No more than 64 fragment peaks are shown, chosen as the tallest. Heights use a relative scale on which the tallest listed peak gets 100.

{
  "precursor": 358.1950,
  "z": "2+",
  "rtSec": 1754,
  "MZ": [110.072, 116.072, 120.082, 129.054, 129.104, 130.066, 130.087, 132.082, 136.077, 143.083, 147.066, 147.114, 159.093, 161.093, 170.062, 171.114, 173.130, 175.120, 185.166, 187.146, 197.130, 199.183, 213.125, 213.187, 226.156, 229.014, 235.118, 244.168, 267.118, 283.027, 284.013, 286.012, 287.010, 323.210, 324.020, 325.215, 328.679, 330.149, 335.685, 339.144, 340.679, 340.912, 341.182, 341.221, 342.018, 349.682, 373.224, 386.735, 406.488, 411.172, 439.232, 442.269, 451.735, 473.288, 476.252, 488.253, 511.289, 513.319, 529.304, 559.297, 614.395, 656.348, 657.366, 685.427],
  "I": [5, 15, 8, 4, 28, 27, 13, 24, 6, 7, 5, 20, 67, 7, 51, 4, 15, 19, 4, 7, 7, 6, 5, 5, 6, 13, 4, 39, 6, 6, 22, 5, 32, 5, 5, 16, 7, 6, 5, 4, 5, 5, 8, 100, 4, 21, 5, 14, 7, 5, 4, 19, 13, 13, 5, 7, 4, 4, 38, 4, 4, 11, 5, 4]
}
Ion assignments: y1 at 147.114, y2 at 244.168, y3 at 341.221, y4 at 442.269, y5 at 529.304, y1-H2O at 129.104, y1-NH3 at 130.087, y2-H2O at 226.156, y3-H2O at 323.210, y4-NH3^2 at 213.125, y5-H2O at 511.289, p-NH3^2 at 349.682, imm. W at 159.093
Best candidate: WSTPPK 99%
Modified residues: none | Calculated monoisotopic mass: 714.3701 Da | Error: +7.5 ppm | Intensity explained: 43% | Bond coverage: 5 of 5 | Measured neutral mass: 714.375 Da

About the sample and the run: Species: Homo sapiens. Spectra were acquired by HCD fragmentation.